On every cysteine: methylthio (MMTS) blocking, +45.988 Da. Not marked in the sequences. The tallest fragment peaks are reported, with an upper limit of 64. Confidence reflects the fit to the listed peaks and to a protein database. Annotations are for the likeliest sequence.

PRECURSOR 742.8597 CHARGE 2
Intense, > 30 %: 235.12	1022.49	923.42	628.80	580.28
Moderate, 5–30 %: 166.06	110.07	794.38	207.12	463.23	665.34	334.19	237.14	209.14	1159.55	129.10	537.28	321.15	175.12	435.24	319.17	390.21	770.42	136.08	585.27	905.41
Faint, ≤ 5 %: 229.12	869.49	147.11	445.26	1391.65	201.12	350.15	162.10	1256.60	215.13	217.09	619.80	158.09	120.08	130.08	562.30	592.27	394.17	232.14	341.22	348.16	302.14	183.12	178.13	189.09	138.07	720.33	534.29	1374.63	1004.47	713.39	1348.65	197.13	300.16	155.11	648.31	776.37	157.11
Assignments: 175.12 = y1+ +R; 232.14 = y2+ +G; 319.17 = y3+ +S; 390.21 = y4+ +A; 537.28 = y5+ +F; 665.34 = y6+ +Q; 794.38 = y7+ +E; 923.42 = y8+ +E; 1022.49 = y9+ +V; 1159.55 = y10+ +H; 580.28 = y10++; 1256.60 = y11+ +P; 628.80 = y11++; 229.12 = b2+ +ID; 463.23 = b4+ +PH; 562.30 = b5+ +V; 158.09 = y1-NH3+; 302.14 = y3-NH3+; 648.31 = y6-NH3+; 776.37 = y7-H2O+; 905.41 = y8-H2O+; 1004.47 = y9-H2O+; 619.80 = y11-H2O++; 435.24 = a4+; 209.14 = int HV-CO; 235.12 = int PH; 237.14 = int HV; 334.19 = int PHV; 350.15 = int DPH; 592.27 = int PHVEE; 720.33 = int PHVEEQ; 110.07 = immonium H; 120.08 = immonium F
Shortlist: {"IDPHVEEQFASGR": 0.99}
Modified residues: none | Molecular formula: C64H97N19O22 | Share of listed intensity explained: 78% | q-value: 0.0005 | Precursor neutral mass: 1483.705 Da

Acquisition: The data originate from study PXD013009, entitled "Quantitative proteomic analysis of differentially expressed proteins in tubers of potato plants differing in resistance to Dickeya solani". The sample analysed here came from Solanum tuberosum. Conditions of this sample: material: tuber tissue. Peptides were generated by digestion with trypsin. Data were collected on Q Exactive.